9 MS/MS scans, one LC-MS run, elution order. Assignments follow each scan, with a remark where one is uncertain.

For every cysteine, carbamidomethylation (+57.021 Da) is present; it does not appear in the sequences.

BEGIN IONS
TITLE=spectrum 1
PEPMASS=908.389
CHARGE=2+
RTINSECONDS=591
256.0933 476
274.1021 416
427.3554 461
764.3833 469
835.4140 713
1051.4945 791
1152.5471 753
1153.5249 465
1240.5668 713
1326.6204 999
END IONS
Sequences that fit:
  DSASESSTSEASASTDVGK | high
Bonds covered: 6 of 18
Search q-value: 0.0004
Measured neutral mass: 1814.763 Da
Ions assigned: 256.0933 is b3-H2O, 274.1021 is b3, 764.3833 is y8, 835.4140 is y9, 1051.4945 is y11, 1152.5471 is y12, 1326.6204 is y14

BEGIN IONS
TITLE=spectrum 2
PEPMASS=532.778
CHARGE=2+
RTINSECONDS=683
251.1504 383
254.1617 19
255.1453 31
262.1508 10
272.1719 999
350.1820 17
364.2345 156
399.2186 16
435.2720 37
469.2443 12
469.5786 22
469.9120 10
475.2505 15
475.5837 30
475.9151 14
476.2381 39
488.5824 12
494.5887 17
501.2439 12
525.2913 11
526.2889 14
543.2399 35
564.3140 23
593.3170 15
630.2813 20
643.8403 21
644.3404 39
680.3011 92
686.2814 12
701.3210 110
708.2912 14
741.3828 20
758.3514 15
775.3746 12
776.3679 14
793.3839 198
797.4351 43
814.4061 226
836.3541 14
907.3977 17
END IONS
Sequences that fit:
  LHLAENDPR | very high
Bonds covered: 6 of 8
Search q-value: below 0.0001
Measured neutral mass: 1063.541 Da
Ions assigned: 251.1504 is b2, 254.1617 is y2-H2O, 255.1453 is y2-NH3, 272.1719 is y2, 364.2345 is b3, 435.2720 is b4, 476.2381 is y8(2+), 501.2439 is y4, 564.3140 is b5, 630.2813 is y5, 701.3210 is y6, 775.3746 is b7-H2O, 793.3839 is b7, 814.4061 is y7

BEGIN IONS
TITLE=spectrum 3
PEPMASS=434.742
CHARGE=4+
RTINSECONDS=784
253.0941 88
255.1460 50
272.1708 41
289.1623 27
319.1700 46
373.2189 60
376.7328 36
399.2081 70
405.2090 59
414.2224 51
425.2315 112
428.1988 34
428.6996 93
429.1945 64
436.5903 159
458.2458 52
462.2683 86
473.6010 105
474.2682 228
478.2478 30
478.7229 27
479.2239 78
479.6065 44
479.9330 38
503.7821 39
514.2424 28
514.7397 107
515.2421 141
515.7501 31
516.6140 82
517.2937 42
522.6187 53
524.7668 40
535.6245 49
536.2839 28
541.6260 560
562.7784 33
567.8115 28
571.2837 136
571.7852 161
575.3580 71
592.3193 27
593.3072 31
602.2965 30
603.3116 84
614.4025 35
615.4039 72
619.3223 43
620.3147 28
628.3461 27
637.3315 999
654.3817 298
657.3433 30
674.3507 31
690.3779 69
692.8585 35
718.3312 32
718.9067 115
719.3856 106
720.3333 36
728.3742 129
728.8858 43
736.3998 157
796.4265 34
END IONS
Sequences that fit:
  LGEEPVRKHDLSSLR | very high
Bonds covered: 8 of 14
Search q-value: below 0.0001
Measured neutral mass: 1734.939 Da
Ions assigned: 414.2224 is y7(2+), 429.1945 is b4, 436.5903 is y11(3+), 462.2683 is y4, 479.6065 is y12(3+), 522.6187 is y13(3+), 541.6260 is y14(3+), 575.3580 is y5, 654.3817 is y11(2+), 690.3779 is y6, 718.9067 is y12(2+)

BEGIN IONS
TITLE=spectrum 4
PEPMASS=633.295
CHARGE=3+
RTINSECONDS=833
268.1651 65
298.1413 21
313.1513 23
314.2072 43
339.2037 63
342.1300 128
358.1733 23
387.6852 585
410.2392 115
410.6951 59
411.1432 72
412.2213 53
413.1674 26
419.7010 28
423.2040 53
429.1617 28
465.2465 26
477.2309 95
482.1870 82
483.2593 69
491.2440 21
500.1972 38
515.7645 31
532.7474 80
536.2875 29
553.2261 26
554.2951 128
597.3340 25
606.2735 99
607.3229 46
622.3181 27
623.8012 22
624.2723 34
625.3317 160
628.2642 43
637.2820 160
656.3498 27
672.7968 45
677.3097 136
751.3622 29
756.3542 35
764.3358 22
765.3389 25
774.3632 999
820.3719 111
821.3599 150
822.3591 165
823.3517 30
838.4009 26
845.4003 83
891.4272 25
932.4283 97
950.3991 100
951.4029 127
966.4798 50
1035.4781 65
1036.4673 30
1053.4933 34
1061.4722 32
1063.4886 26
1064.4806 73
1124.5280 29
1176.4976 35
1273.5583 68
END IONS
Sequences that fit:
  SGAPVAAAPDESAPAEGGSEK | very high
Bonds covered: 13 of 20
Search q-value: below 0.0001
Measured neutral mass: 1896.863 Da
Ions assigned: 268.1651 is int(APV), 298.1413 is int(PAE), 313.1513 is b4, 339.2037 is int(APVA), 342.1300 is int(PDE), 387.6852 is y8(2+), 410.2392 is int(PVAAA), 412.2213 is b5, 413.1674 is int(APDE), 423.2040 is y9(2+), 429.1617 is int(PDES), 465.2465 is b6-H2O, 477.2309 is y5, 483.2593 is b6, 500.1972 is int(PDESA), 536.2875 is b7-H2O, 554.2951 is b7, 597.3340 is a8, 606.2735 is y6, 607.3229 is b8-H2O, 625.3317 is b8, 637.2820 is y13(2+), 672.7968 is y14(2+), 677.3097 is y7, 756.3542 is y8-H2O, 774.3632 is y8, 845.4003 is y9, 932.4283 is y10, 1035.4781 is b12-H2O, 1053.4933 is b12, 1061.4722 is y11, 1124.5280 is b13, 1176.4976 is y12, 1273.5583 is y13

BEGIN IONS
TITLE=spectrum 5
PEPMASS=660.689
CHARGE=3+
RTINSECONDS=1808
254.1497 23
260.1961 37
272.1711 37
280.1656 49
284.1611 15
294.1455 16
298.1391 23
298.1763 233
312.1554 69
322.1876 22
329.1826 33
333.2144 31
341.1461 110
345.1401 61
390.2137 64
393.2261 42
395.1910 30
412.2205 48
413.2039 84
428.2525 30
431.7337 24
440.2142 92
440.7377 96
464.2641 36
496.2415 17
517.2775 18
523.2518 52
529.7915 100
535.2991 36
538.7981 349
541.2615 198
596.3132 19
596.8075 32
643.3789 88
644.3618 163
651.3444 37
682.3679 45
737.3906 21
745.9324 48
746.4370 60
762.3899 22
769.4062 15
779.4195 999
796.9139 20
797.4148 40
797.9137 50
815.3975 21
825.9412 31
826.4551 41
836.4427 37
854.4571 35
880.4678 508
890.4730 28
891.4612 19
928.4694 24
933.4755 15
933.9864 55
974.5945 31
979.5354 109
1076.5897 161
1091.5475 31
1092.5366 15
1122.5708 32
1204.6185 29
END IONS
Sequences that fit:
  LSECPSFGKPIILYDIK | high
Bonds covered: 6 of 16
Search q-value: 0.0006
Measured neutral mass: 1979.045 Da
Ions assigned: 260.1961 is y2, 312.1554 is b3-H2O, 745.9324 is y13(2+), 746.4370 is y6-H2O, 825.9412 is y14(2+), 890.4730 is y15(2+), 933.9864 is y16(2+), 974.5945 is y8

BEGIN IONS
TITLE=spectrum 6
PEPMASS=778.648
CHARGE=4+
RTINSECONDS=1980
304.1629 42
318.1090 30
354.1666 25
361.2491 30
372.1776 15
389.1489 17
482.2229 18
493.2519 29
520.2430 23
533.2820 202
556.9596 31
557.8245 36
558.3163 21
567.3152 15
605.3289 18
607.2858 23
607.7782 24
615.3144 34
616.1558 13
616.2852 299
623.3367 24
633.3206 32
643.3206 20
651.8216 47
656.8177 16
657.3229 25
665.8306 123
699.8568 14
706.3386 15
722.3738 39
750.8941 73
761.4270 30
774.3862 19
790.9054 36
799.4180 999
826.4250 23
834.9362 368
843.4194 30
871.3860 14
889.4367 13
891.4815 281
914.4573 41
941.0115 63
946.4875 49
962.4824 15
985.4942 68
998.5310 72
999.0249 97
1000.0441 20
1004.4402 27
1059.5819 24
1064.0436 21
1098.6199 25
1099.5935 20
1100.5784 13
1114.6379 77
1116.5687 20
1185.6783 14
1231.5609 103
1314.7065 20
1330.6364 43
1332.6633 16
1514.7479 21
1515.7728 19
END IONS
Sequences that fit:
  LNDDGKTVAAMDVLAPGIGEIIGGSQREER | low
  INDDGKTVAAMDVLAPGIGEIIGGSQREER | low
Measured neutral mass: 3110.563 Da
Ions assigned, taking the likeliest candidate: 304.1629 is y2, 318.1090 is int(AMD), 389.1489 is int(AAMD), 493.2519 is b10(2+), 533.2820 is y15(3+), 556.9596 is y16(3+), 567.3152 is int(PGIGEI), 607.2858 is b12-H2O(2+), 607.7782 is b12-NH3(2+), 616.2852 is b12(2+), 656.8177 is b13-H2O(2+), 657.3229 is y12-NH3(2+), 750.8941 is y14(2+), 774.3862 is parent-NH3(4+), 790.9054 is y15-NH3(2+), 799.4180 is y15(2+), 826.4250 is y16-NH3(2+), 834.9362 is y16(2+), 843.4194 is b8, 891.4815 is y17(2+), 914.4573 is b9, 941.0115 is y18(2+), 985.4942 is b10, 998.5310 is y19(2+), 999.0249 is y19(2+) 13C, 1064.0436 is y20(2+), 1231.5609 is b12, 1330.6364 is b13, 1514.7479 is b15

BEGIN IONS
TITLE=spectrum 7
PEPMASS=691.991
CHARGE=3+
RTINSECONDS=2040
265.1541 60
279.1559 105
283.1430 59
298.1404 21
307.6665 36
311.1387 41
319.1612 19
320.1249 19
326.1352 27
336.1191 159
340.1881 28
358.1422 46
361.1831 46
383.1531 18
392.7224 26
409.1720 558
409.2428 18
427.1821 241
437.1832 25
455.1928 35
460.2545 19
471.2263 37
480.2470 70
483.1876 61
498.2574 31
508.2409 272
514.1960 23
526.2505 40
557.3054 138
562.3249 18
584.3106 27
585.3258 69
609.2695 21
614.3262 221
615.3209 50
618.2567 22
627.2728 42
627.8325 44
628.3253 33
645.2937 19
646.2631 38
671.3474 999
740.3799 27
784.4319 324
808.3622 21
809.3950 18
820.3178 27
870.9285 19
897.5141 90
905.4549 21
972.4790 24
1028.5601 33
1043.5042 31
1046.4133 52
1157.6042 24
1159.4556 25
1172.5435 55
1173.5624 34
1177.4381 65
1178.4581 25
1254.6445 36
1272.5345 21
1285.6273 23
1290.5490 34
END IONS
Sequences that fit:
  GDYFYSSPEMLLGGPVDAR | very high
Bonds covered: 12 of 18
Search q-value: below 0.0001
Measured neutral mass: 2072.951 Da
Ions assigned: 279.1559 is y5(2+), 283.1430 is int(YF-CO), 307.6665 is y6(2+), 311.1387 is int(YF), 336.1191 is b3, 358.1422 is int(PEM), 361.1831 is y3, 392.7224 is y8(2+), 455.1928 is a4, 460.2545 is y4, 471.2263 is int(PEML), 483.1876 is b4, 557.3054 is y5, 584.3106 is int(PEMLL), 614.3262 is y6, 627.8325 is y12(2+), 671.3474 is y7, 784.4319 is y8, 820.3178 is b7, 897.5141 is y9, 1028.5601 is y10, 1046.4133 is b9, 1157.6042 is y11, 1159.4556 is b10-H2O, 1177.4381 is b10, 1254.6445 is y12, 1272.5345 is b11-H2O, 1290.5490 is b11

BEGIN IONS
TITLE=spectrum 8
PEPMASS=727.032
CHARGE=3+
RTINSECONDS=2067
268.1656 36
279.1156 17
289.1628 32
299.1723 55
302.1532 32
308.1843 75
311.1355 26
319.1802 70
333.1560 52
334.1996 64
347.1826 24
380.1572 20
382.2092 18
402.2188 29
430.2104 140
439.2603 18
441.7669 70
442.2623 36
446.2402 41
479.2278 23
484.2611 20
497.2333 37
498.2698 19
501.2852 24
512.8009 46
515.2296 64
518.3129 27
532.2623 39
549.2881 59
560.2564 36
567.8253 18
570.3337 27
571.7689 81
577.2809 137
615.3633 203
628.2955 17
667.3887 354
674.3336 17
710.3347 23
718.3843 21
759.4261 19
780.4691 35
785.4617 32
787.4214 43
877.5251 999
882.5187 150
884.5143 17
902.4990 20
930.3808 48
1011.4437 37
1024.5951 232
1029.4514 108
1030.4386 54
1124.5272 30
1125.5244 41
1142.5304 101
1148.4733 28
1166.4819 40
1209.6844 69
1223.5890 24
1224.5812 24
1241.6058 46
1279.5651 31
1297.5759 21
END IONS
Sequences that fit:
  EDMEGVEHLGSLPGLPPFVR | high
Bonds covered: 6 of 19
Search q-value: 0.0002
Measured neutral mass: 2178.074 Da
Ions assigned: 308.1843 is y5(2+), 441.7669 is y8(2+), 501.2852 is y4-NH3, 518.3129 is y4, 570.3337 is y11(2+), 615.3633 is y5, 785.4617 is y7, 882.5187 is y8, 902.4990 is y17(2+), 1166.4819 is b11-H2O, 1279.5651 is b12-H2O, 1297.5759 is b12

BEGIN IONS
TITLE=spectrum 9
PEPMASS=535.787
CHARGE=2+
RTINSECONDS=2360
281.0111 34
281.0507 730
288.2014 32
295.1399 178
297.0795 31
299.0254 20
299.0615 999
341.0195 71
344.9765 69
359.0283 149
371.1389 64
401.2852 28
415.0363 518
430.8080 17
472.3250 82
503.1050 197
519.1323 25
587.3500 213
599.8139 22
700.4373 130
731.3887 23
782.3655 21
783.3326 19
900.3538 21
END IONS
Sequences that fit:
  [Gln->pyro-Glu]-QGAMLDALLR | high
Bonds covered: 5 of 9
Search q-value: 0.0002
Measured neutral mass: 1069.559 Da
Ions assigned: 288.2014 is y2, 371.1389 is b4, 401.2852 is y3, 472.3250 is y4, 587.3500 is y5, 700.4373 is y6

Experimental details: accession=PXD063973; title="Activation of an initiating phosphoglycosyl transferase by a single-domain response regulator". The specimen is from Myxococcus xanthus DK 1622. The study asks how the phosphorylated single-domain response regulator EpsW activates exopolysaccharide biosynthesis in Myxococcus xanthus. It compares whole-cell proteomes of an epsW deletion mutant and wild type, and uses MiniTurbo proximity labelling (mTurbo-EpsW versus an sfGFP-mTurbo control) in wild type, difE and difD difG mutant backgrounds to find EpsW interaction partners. Experimental condition: strain: DK1622 background; material: cells. Digest: trypsin. Measured on Orbitrap Exploris 480 (HCD).